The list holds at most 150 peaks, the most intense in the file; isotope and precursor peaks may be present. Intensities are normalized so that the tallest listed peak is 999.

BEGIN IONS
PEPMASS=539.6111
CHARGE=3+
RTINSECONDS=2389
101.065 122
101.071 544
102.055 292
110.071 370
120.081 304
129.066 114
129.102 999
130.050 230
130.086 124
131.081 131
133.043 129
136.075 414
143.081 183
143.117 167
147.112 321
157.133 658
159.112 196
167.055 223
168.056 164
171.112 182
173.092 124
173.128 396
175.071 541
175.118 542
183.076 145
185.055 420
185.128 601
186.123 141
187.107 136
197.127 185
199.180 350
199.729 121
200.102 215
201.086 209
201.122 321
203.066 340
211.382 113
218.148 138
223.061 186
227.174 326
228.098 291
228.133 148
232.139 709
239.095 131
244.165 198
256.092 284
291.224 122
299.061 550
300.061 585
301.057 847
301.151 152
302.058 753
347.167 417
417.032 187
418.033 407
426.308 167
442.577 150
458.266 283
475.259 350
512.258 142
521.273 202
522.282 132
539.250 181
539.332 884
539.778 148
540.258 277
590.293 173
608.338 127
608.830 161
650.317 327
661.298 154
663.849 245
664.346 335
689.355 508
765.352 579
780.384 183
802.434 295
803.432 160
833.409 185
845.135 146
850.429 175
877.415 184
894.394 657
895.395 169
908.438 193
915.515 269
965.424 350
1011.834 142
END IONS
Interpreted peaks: 175.118 is y1 +R | 232.139 is y2 +G | 347.167 is y3 +N[+0.9840] | 475.259 is y4 +K | 590.293 is y5 +D | 689.355 is y6 +V | 802.434 is y7 +I | 915.515 is y8 +I | 458.266 is y8(2+) | 608.338 is y11(2+) +NSV | 203.066 is b2 +DS | 663.849 is y12-NH3(2+) | 185.055 is b2-H2O | 256.092 is b3-H2O | 175.071 is a2 | 301.151 is int(NSV) | 101.071 is Imm-Q | 664.346 is y12-NH3(2+) M+1 | 803.432 is y7 M+1
Peptide: DSAQNSVIIVDKN[+0.9840]GR
Confidence: 99%
Elemental formula: C66H113N21O26 | Calculated monoisotopic mass: 1615.8166 Da | Bonds covered: 10 of 14 | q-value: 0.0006 | Protein's organism: Homo sapiens | Observed mass: 1615.811 Da | Residues the ladder does not order: D1-S2, A3-Q4, N5-V7

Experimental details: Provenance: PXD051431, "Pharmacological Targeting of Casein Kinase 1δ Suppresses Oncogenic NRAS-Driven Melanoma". Species sampled: Homo sapiens. Sample details: material: cells; treatment: bait: FLAG-S-USP46; extract: tandem affinity purification (anti-FLAG then S-protein). Enzyme used for proteolysis: trypsin. The instrument in this experiment was Q Exactive; ions were fragmented by HCD.